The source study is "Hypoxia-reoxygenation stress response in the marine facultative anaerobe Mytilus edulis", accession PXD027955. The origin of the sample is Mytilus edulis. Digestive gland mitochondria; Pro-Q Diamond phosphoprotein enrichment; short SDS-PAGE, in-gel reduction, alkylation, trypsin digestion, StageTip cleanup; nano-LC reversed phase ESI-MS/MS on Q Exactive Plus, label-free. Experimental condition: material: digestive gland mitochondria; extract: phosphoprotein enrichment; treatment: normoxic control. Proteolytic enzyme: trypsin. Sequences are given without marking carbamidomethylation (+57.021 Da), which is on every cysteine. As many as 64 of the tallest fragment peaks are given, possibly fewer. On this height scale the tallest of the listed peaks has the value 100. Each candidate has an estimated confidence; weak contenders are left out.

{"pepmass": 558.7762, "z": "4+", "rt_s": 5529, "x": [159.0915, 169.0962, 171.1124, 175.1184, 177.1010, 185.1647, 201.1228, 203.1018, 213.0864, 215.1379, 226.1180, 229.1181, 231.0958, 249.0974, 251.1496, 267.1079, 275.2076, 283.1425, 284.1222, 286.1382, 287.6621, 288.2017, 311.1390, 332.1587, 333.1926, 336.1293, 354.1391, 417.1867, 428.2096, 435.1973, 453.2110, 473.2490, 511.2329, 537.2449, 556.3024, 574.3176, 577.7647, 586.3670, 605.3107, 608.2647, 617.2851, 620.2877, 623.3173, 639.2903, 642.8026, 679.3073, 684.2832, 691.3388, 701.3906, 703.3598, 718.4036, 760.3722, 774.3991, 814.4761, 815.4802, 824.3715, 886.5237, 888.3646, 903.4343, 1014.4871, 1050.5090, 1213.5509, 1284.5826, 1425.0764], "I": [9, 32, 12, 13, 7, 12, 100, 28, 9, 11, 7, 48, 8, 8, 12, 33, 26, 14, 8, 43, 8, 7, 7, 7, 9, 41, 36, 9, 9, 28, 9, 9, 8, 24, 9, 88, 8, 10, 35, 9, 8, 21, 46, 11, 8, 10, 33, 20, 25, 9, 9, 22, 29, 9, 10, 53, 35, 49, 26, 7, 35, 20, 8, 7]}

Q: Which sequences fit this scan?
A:
- EHSVIGLDPAYFEAEPSDKK | 0.99

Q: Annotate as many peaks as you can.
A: [(249.10, "b2-H2O"), (267.11, "b2"), (275.21, "y2"), (284.12, "internal DPA"), (286.14, "internal GLD"), (287.66, "y5 2+"), (332.16, "internal PAY"), (336.13, "b3-H2O"), (354.14, "b3"), (428.21, "internal PSDK"), (435.20, "b4-H2O"), (453.21, "b4"), (556.30, "y5-H2O"), (574.32, "y5"), (605.31, "b6-H2O"), (623.32, "b6"), (642.80, "y11 2+"), (679.31, "internal PAYFEA"), (691.34, "y12 2+"), (703.36, "y6"), (774.40, "y7"), (903.43, "y8"), (1050.51, "y9"), (1213.55, "y10")]

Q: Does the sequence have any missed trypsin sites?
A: The peptide has 1, after K19.